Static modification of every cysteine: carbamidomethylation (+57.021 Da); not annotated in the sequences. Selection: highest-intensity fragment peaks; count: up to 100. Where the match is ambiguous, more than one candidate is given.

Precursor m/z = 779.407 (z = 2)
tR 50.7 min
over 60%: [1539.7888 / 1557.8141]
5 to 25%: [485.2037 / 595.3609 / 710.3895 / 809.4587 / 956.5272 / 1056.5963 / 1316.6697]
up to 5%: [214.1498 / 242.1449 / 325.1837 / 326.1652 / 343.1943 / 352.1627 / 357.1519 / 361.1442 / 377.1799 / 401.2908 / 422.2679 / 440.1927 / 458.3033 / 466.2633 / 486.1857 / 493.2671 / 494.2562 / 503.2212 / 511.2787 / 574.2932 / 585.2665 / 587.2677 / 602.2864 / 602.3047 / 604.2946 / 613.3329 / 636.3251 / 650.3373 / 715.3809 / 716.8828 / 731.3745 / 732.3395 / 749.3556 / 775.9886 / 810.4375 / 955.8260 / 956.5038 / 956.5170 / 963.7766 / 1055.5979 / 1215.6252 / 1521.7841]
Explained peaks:
401.2908 y3
458.3033 y4
595.3609 y5
710.3895 y6
809.4587 y7
956.5272 y8
1055.5979 y9
1215.6252 y10
1316.6697 y11
715.3809 y12²⁺
242.1449 b2
343.1943 b3
503.2212 b4
602.3047 b5
749.3556 b6
650.3373 y11-NH3²⁺
325.1837 b3-H2O
326.1652 b3-NH3
585.2665 b5-NH3
732.3395 b6-NH3
214.1498 a2
1557.8141 precursor
1056.5963 y9 iso1
Peptide: QLTCVFVDHGLLR
Est. probability: 99%
Next best: none
Elemental formula: C69H112N20O19S | Theoretical neutral mass: 1556.8133 Da | Share of listed intensity explained: 65% | Backbone bonds with an ion: 10 of 12 | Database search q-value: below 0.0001

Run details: Digestion was done with trypsin.